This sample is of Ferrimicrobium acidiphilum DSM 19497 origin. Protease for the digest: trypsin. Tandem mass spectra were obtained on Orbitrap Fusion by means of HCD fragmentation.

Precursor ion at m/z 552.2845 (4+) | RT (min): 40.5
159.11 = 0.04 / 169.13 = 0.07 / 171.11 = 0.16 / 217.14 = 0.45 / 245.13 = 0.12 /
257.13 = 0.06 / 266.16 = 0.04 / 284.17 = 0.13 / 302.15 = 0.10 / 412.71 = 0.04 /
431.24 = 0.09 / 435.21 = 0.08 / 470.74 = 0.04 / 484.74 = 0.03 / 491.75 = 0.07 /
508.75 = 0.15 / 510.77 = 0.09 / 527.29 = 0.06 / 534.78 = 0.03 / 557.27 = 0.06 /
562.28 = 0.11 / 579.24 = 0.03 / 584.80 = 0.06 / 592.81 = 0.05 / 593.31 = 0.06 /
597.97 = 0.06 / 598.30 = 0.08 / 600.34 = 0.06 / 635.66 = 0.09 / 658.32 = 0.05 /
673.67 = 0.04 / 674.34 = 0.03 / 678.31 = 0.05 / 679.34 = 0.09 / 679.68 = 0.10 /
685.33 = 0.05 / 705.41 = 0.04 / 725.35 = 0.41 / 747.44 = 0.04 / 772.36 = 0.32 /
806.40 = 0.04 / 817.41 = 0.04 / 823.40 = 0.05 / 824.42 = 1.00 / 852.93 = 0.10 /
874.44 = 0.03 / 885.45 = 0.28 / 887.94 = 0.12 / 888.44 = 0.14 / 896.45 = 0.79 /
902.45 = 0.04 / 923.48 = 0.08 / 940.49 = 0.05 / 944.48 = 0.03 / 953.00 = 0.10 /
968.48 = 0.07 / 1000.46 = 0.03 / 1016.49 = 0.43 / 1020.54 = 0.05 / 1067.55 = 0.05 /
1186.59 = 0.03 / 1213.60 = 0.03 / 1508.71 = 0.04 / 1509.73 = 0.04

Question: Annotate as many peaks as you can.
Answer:
| m/z | ion |
|---|---|
| 284.17 | y2+ |
| 431.24 | y3+ |
| 562.28 | y4+ |
| 725.35 | y5+ |
| 824.42 | y6+ |
| 412.71 | y6++ |
| 923.48 | y7+ |
| 1020.54 | y8+ |
| 510.77 | y8++ |
| 817.41 | y13++ |
| 852.93 | y14++ |
| 896.45 | y15++ |
| 597.97 | y15+++ |
| 953.00 | y16++ |
| 635.66 | y16+++ |
| 679.34 | y17+++ |
| 171.11 | b2+ |
| 302.15 | b3+ |
| 1186.59 | b11+ |
| 888.44 | b16++ |
| 266.16 | y2-H2O+ |
| 887.94 | y15-NH3++ |
| 944.48 | y16-NH3++ |
| 940.49 | b9-NH3+ |
| 584.80 | b11-H2O++ |
| 217.14 | internal LM-CO |
| 245.13 | internal LM |
| 579.24 | internal YMFH |
| 598.30 | y15+++ isotope |

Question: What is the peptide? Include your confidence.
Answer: GLMISAIRDDNPVVYMFHK (99%)